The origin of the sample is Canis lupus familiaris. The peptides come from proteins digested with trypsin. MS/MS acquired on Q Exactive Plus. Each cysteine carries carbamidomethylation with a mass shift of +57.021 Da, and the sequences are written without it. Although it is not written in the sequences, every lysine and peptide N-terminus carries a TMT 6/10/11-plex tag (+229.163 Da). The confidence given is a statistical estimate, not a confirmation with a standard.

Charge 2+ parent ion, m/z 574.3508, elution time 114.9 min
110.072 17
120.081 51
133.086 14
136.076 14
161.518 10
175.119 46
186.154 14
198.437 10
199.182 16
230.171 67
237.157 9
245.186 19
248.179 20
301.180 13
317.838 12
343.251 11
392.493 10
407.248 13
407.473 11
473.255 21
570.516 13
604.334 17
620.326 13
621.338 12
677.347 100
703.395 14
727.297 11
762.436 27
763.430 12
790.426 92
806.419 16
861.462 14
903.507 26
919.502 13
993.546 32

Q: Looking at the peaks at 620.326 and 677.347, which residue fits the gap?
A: The gap equals 57.021 and corresponds to glycine (G), which has a residue mass of 57.021.

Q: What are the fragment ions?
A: 245.19 y(2), 473.26 b(2), 620.33 b(3), 677.35 b(4), 790.43 b(5), 903.51 b(6), 762.44 a(5), 120.08 F immonium, 230.17 tag ion

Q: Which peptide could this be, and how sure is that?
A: ENFGILLL (0.95)

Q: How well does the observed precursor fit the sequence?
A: m/z calculated: 574.3499. Resulting error: +1.7 ppm.

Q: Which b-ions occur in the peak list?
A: b2, b3, b4, b5 and b6.

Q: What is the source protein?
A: Lipocalin/cytosolic fatty-acid binding domain-containing protein (A0A8C0NNL4), residues 228 to 235 (shared; other genes: 1).